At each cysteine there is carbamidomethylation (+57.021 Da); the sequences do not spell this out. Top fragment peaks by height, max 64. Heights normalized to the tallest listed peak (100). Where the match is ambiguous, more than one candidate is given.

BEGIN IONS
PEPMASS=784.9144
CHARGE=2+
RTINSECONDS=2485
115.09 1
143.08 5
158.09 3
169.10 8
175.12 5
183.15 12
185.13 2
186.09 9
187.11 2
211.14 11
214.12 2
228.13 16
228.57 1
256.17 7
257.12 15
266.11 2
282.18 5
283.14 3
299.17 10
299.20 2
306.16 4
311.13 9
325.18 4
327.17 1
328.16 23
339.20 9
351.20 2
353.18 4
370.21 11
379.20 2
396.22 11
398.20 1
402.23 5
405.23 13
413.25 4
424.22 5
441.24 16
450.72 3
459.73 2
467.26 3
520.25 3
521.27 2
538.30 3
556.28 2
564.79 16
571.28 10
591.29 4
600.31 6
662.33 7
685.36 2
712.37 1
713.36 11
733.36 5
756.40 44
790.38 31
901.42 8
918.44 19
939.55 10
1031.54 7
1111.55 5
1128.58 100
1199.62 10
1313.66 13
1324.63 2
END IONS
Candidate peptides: {"AAINAPIQGAAADVMR": "99%"}
Modifications: none; Theoretical neutral mass: 1567.8141 Da; Precursor mass error: +0.1 ppm; Matched intensity: 81%; Protein match: DNA polymerase I (polA, A0A0H3CCK5); Location: 873-888; Precursor neutral mass: 1567.814 Da; Order taken from the database: none
Peak assignments: 115.09 is a2, 143.08 is b2, 158.09 is y1-17, 169.10 is int AP, 175.12 is y1, 183.15 is int PI-28, 185.13 is int AI, 186.09 is int NA, 211.14 is int PI, 214.12 is int AAA, 228.13 is int IN, 256.17 is b3, 257.12 is int QGA, 282.18 is int API, 283.14 is int NAP, 299.17 is int AIN, 306.16 is y2, 328.16 is int QGAA, 339.20 is int PIQ, 353.18 is b4-17, 370.21 is b4, 396.22 is int INAP, 405.23 is y3, 413.25 is a5, 424.22 is b5-17, 441.24 is b5, 450.72 is y9-18(2+), 459.73 is y9(2+), 467.26 is int PIQGA, 520.25 is y4, 521.27 is b6-17, 538.30 is b6, 556.28 is y11-17(2+), 564.79 is y11(2+), 591.29 is y5, 600.31 is y12(2+), 662.33 is y6, 733.36 is y7, 790.38 is y8, 901.42 is y9-17, 918.44 is y9, 1031.54 is y10, 1111.55 is y11-17, 1128.58 is y11, 1199.62 is y12, 1313.66 is y13

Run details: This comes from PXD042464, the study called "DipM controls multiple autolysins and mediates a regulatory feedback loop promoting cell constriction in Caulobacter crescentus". Sample origin: Caulobacter vibrioides. Sample details: strain: NA1000 derivative; material: cells; extract: anti-FLAG co-immunoprecipitation after formaldehyde crosslinking. The peptides result from digestion with trypsin. Instrument: Q Exactive Plus (fragmentation by HCD).